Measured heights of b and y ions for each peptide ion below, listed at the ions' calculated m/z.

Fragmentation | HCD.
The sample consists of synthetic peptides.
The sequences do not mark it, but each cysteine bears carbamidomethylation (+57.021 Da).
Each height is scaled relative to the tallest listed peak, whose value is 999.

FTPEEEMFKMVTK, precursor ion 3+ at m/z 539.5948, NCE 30
147.11 80 y1
248.16 90 y2
249.12 200 b2
347.23 40 y3
442.74 20 y7++
478.27 60 y4
571.78 60 y9++
606.36 40 y5
636.30 110 y10++
684.83 999 y11++
735.35 60 y12++
753.43 50 y6
884.47 40 y7
1013.52 40 y8
1142.56 110 y9
1271.60 40 y10

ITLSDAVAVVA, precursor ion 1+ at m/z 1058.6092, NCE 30
189.12 86 y2
215.14 271 b2
328.22 57 b3
415.26 86 b4
530.28 257 b5
601.32 599 b6
700.39 657 b7
771.42 999 b8
870.49 328 b9

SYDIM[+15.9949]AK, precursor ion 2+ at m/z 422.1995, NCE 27
147.11 20 y1
218.15 50 y2
251.10 140 b2
365.19 120 y3
366.13 50 b3
378.68 40 y6++
478.27 160 y4
593.30 999 y5
756.36 70 y6

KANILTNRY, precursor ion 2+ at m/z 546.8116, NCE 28
182.08 30 y1
200.14 200 b2
314.18 80 b3
338.18 20 y2
427.27 160 b4
452.23 80 y3
456.27 110 b8++
540.35 120 b5
553.27 539 y4
641.40 30 b6
666.36 969 y5
779.44 340 y6
893.48 949 y7
964.52 999 y8

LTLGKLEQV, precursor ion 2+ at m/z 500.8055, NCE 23
118.09 70 y1
215.14 599 b2
246.14 50 y2
393.74 110 y7++
442.27 80 b8++
444.26 60 y8++
488.27 10 y4
616.37 30 y5
673.39 350 y6
755.47 120 b7
786.47 999 y7
883.52 130 b8
887.52 250 y8

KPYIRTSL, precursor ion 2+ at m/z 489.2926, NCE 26
226.15 70 b2
389.22 20 b3
423.75 30 b7++
425.25 490 y7++
476.28 30 y4
589.37 90 y5
752.43 280 y6
849.48 999 y7

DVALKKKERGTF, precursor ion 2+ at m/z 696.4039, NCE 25
215.10 110 b2
286.14 789 b3
399.22 320 b4
480.26 160 y4
497.30 260 y8++
534.83 260 b9++
553.84 290 y9++
589.36 629 y10++
609.30 180 y5
613.86 559 b11++
638.89 999 y11++
655.41 250 b6
737.39 579 y6
783.51 110 b7
865.49 769 y7
993.58 450 y8

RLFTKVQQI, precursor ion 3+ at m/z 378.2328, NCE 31
132.10 440 y1
260.16 50 y2
270.19 999 b2
323.71 60 b5++
373.24 390 b6++
417.26 699 b3
437.27 220 b7++
501.30 330 b8++
518.31 899 b4
646.40 749 b5
745.47 250 b6

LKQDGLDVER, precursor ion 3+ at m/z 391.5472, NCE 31
175.12 300 y1
202.12 30 y3++
242.19 40 b2
271.65 20 b5++
304.16 370 y2
370.24 40 b3
403.23 519 y3
485.27 20 b4
518.26 999 y4
530.28 40 y9++
542.29 150 b5
631.34 40 y5
655.38 20 b6
688.36 60 y6
770.40 30 b7
803.39 50 y7
931.45 40 y8

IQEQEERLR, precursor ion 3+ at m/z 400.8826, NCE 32
175.12 233 y1
222.66 78 y3++
242.15 55 b2
287.18 178 y4++
288.20 89 y2
351.70 44 y5++
415.73 233 y6++
444.30 44 y3
457.22 11 b7++
480.25 799 y7++
544.28 999 y8++
573.35 33 y4
702.39 22 y5
830.45 22 y6
913.44 22 b7

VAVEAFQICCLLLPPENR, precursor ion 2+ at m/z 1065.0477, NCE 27
289.16 30 y2
399.22 10 b4
470.26 20 b5
515.26 20 y4
612.31 999 y5
617.33 20 b6
725.39 100 y6
745.39 40 b7
838.48 30 y7
858.47 50 b8
1018.50 10 b9
1111.59 20 y9
1178.53 20 b10
1271.62 60 y10
1291.62 40 b11
1384.71 40 y11
1404.70 50 b12
1512.77 30 y12
1517.79 30 b13
1659.83 20 y13